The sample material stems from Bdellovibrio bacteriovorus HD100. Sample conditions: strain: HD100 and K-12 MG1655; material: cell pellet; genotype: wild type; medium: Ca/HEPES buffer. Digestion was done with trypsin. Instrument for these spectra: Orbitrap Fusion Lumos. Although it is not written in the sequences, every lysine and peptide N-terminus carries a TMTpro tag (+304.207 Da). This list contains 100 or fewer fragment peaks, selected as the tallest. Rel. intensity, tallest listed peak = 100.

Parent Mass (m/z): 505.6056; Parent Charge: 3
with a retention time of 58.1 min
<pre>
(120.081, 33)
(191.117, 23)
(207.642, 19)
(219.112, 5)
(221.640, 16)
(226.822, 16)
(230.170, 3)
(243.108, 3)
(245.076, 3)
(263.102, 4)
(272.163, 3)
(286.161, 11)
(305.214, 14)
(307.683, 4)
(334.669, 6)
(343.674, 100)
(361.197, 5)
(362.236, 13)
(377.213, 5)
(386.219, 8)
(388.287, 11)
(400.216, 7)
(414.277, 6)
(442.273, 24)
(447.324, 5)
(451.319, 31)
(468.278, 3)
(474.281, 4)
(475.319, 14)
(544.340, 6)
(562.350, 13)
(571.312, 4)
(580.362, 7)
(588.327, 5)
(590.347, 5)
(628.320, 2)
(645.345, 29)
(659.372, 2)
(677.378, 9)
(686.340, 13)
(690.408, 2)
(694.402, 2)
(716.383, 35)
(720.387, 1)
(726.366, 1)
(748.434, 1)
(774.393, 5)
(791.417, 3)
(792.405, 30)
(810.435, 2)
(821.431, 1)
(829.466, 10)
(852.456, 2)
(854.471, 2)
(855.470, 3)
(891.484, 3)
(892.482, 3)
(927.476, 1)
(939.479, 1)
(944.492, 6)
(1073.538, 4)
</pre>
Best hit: HEDLAGNLWR
Probability correct: 0.99
Formula: C61[13C]7H104N18[15N]2O19
Calculated mass: 1513.7962 Da
Intensity explained: 50%
From protein: Serine protease/subtilase (Bd1283, Q6MNH2)
Location: 118-127
Species: Bdellovibrio bacteriovorus
Measured neutral mass: 1513.795 Da
Order taken from the database: W9-R10
Peak annotations: 221.640 b1++, 243.108 int(AGN), 245.076 int(ED), 286.161 b2++, 305.214 whole tag, 334.669 b3-H2O++, 343.674 b3++, 361.197 y2, 400.216 b4++, 414.277 a1, 442.273 b1, 474.281 y3, 571.312 b2, 588.327 y4, 628.320 y5-NH3, 645.345 y5, 686.340 b3, 716.383 y6, 829.466 y7, 852.456 b5-H2O, 927.476 b6, 944.492 y8, 1073.538 y9
Apparently also in the isolation window: GLSQGSGVAFDNEK, 4+, precursor 505.03. Ions: 451.319 y1, 475.319 b2, 562.350 b3, 580.362 y2, 690.408 b4, 694.402 y3, 891.484 b7